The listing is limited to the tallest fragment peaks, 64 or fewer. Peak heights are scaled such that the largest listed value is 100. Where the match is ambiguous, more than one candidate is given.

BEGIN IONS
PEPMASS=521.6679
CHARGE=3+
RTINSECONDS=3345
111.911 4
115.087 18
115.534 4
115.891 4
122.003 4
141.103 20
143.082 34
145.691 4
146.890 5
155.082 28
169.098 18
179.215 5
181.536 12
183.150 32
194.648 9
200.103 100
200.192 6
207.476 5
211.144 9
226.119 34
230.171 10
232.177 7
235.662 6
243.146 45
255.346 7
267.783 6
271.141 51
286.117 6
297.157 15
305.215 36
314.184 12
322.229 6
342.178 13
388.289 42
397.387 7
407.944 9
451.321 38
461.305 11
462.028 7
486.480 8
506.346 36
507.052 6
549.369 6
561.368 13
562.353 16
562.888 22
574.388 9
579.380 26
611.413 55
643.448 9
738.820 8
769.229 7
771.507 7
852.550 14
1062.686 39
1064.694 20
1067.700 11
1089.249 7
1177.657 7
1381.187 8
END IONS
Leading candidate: AAGAAPLK[+304.2071]QK[+304.2071] [99%]
Mods: a TMTpro tag on K8 and a TMTpro tag on K10 | Elemental formula: C58[13C]14H125N15[15N]4O18 | Calculated mass: 1561.9801 Da | Cleavages seen: 8 of 9 | Protein: Protein bassoon (Bsn, O88737) | Location: 546-555 | Stretches of unproven order: none
Explained peaks: 115.087 = a2, 141.103 = int. AP-CO, 143.082 = b2, 169.098 = int. AP, 183.150 = int. PL-CO, 200.103 = b3, 211.144 = int. PL, 243.146 = a4, 271.141 = b4, 297.157 = int. GAAP, 305.215 = cleaved tag, 314.184 = a5, 342.178 = b5, 451.321 = y1, 506.346 = y3 2+, 561.368 = y2-H2O, 562.353 = y2-NH3, 562.888 = y4 2+, 579.380 = y2, 611.413 = y5 2+, 643.448 = int. PLK[+304.2071], 771.507 = int. PLK[+304.2071]Q

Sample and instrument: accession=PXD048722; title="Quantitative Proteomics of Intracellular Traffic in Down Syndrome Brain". Material from Mus musculus was analysed. The peptides result from digestion with trypsin. Acquired on Orbitrap Fusion.